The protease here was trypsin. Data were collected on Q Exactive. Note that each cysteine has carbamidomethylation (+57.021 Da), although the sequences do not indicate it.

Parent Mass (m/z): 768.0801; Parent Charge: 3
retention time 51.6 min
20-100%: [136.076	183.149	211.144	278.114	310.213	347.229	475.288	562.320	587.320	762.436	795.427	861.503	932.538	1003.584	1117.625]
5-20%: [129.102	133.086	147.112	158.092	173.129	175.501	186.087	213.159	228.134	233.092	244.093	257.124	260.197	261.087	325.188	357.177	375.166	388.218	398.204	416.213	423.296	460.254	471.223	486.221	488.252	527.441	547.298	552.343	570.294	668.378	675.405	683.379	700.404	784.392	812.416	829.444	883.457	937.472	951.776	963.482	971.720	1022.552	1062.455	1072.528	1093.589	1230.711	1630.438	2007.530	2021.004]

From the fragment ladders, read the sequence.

At charge 3+, a precursor m/z of 768.0801 gives a neutral mass of 2301.218 Da.

y ions read from the C-terminal end; the starting point is water plus a proton (19.018):
y1 147.112: +128.094 = K
y2 260.197: +113.085 = L/I
y3 347.229: +87.032 = S
y? 475.288: +128.059 = maybe Q, or A + G; order not shown
y? 562.320: +87.032 = S
y? 675.405: +113.085 = L/I
y? 762.436: +87.031 = S
y? 861.503: +99.067 = V
y? 932.538: +71.035 = A
y? 1003.584: +71.046 = A
y? 1117.625: +114.041 = N
y? 1230.711: +113.086 = L/I
Delta (MH+ - last y): 1071.51 = a gap, not read here

Reading from the N-terminal end, the b series starts at a proton (1.007):
b2 278.114: +277.107 = maybe N + Y; order not shown
b3 375.166: +97.052 = P
b4 488.252: +113.086 = L/I
b5 587.320: +99.068 = V
b6 700.404: +113.084 = L/I
b7 829.444: +129.040 = E
b9 1072.528: +243.084 = maybe D + Q, or E + N, or G + W; order not shown

Together the steps give <gap 277.107>PLVLE<gap 243.084>LNAAVSLS<gap 128.059>SLK, with each open stretch written as its mass. Any L could be I.

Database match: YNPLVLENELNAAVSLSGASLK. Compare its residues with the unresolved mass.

YN weighs 277.106, for the gap of 277.107.
NE weighs 243.086, for the gap of 243.084.
GA weighs 128.059, for the gap of 128.059.
The whole peptide comes to 2301.222 Da, against 2301.218 measured.

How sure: high
Assigned peaks: 762.436: y8; 861.503: y9; 278.114: b2; 136.076: Imm-Y; 562.320: y6; 932.538: y10; 211.144: internal-PL; 475.288: y5; 587.320: b5; 1117.625: y12; 310.213: internal-PLV; 183.149: internal-PL-28; 1003.584: y11; 347.229: y3; 675.405: y7; 488.252: b4; 700.404: b6; 570.294: b5-17; 261.087: b2-17; 244.093: internal-EN; 423.296: internal-PLVL; 471.223: b4-17; 1072.528: b9; 147.112: y1; 228.134: internal-LN; 486.221: internal-LENE; 375.166: b3; 129.102: y1-18; 829.444: b7; 552.343: internal-PLVLE; 683.379: b6-17; 260.197: y2; 325.188: internal-NPL; 257.124: internal-NAA; 1230.711: y13; 812.416: b7-17; 357.177: internal-LEN; 158.092: internal-NA-28; 186.087: internal-NA; 460.254: a4; 213.159: internal-LV